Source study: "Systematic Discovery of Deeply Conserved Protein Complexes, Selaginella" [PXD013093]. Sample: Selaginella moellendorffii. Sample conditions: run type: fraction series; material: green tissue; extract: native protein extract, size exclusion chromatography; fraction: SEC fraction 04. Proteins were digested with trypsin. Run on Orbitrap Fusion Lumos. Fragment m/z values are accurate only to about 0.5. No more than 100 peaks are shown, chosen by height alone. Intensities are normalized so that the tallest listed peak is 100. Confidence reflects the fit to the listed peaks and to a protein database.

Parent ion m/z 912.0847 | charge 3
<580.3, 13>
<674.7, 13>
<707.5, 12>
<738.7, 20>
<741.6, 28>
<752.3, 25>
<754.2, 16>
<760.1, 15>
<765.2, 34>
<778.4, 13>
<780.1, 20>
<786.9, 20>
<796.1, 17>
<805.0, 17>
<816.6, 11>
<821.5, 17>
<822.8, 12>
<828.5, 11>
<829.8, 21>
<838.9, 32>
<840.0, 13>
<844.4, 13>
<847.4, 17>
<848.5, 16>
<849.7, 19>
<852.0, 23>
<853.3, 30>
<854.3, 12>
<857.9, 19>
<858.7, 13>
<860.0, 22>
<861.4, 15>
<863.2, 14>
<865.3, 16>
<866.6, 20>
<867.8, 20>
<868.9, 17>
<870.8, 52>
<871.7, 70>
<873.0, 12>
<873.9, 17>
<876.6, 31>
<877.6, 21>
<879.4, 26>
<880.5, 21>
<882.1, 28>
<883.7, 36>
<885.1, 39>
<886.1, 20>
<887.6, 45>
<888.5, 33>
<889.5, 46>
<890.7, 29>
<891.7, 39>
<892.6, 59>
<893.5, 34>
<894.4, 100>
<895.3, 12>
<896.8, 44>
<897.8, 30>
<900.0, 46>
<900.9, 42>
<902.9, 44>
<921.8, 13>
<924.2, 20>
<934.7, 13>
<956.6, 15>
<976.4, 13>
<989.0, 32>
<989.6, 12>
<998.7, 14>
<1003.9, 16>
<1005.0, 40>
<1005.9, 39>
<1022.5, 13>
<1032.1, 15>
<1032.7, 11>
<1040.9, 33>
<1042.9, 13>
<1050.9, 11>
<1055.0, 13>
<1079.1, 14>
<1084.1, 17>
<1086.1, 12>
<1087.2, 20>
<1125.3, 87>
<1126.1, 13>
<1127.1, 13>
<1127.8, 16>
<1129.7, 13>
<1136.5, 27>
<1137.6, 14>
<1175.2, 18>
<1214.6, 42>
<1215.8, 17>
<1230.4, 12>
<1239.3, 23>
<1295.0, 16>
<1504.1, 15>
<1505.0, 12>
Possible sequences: {"QEEVPAAHGQESSGLSSGLESSGFESK": "99%"}
Mods: none
Calculated mass: 2733.2366 Da
Intensity explained: 15%
Cleavages seen: 9 of 26
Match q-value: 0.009
Neutral mass: 2733.232 Da
Order taken from the database: Q1-E2, E3-V4, P5-E11, S12-L15, S21-K27
Annotated peaks: 741.6 y7; 780.1 y16^2; 870.8 y8; 876.6 b18^2; 1040.9 y10; 1125.3 y23^2; 1127.8 y11; 1214.6 y12; 1215.8 y12 isotope; 1239.3 y25^2; 1295.0 b26^2 or y26-H2O^2